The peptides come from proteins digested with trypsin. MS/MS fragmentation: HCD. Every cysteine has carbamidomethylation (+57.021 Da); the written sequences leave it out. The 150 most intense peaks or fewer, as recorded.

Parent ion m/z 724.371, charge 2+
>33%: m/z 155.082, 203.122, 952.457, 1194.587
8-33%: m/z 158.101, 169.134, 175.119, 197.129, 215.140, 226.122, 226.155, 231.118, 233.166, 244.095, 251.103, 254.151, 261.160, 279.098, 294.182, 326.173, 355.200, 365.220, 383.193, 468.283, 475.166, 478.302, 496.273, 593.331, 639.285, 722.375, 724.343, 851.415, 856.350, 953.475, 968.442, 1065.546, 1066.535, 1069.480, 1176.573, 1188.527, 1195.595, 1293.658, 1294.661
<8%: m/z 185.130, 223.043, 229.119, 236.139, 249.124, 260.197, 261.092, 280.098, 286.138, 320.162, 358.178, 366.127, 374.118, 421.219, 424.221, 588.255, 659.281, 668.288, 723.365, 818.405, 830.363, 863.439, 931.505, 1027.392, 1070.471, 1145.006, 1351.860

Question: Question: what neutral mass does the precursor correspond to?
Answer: The expression (m/z − 1.00728) × 2 evaluates to 1446.727 Da.

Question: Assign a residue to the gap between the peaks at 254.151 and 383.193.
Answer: Gap 129.042: glutamate (E), residue mass 129.043.

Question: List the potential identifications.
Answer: GPVELTEEDIAFK - 99%

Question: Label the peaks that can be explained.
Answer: 155.082 (b(2)) | 952.457 (y(8)) | 1194.587 (y(10)) | 254.151 (b(3)) | 1065.546 (y(9)) | 1195.595 (y(10) M+1) | 226.155 (a(3)) | 365.220 (y(3)) | 294.182 (y(2)) | 383.193 (b(4)) | 169.134 (internal PV-CO) | 851.415 (y(7)) | 478.302 (y(4)) | 215.140 (internal LT) | 1293.658 (y(11)) | 1294.661 (y(11) M+1) | 197.129 (internal PV) | 326.173 (internal PVE) | 468.283 (a(5)) | 722.375 (y(6)) | 355.200 (a(4)) | 475.166 (internal TEED) | 1176.573 (y(10)-H2O) | 496.273 (b(5)) | 593.331 (y(5)) | 229.119 (internal VE) | 236.139 (b(3)-H2O) | 374.118 (internal EED) | 185.130 (internal IA)

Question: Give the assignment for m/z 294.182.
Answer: The ion y(2) accounts for m/z 294.182: the last 2 residues (FK), charge 1+.